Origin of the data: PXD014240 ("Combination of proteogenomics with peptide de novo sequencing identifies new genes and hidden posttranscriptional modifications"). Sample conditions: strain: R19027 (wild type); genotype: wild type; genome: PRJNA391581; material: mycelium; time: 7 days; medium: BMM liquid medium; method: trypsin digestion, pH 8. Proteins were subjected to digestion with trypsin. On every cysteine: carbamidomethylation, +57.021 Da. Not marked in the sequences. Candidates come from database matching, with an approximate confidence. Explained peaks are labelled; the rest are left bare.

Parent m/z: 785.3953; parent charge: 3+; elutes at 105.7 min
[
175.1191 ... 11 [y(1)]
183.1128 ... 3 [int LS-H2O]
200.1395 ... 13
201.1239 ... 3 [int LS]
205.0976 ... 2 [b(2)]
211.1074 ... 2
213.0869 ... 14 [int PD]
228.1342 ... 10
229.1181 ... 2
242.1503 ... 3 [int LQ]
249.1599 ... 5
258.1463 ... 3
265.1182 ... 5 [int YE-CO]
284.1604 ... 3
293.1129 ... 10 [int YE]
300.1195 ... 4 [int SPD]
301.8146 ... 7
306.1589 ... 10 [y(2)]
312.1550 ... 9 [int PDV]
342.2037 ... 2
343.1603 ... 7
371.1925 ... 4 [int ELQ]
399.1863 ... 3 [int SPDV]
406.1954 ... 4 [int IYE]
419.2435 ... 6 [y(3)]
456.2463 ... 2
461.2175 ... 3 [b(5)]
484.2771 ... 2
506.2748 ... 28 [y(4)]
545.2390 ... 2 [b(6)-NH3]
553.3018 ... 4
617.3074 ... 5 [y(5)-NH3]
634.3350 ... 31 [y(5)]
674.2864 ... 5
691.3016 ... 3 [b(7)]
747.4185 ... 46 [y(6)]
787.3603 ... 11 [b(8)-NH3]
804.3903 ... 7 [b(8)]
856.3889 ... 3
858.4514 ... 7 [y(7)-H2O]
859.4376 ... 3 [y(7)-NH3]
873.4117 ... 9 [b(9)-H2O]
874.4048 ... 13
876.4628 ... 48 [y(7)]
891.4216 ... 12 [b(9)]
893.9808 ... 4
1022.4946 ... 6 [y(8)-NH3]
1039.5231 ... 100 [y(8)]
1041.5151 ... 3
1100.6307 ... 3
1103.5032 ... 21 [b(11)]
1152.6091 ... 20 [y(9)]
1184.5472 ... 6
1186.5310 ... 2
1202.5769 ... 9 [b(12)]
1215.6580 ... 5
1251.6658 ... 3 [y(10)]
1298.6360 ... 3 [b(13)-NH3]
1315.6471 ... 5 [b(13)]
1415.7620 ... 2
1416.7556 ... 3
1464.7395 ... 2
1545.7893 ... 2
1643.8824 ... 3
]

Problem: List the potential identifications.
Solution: FGAANTELSPDVIYELQSIMR (99%)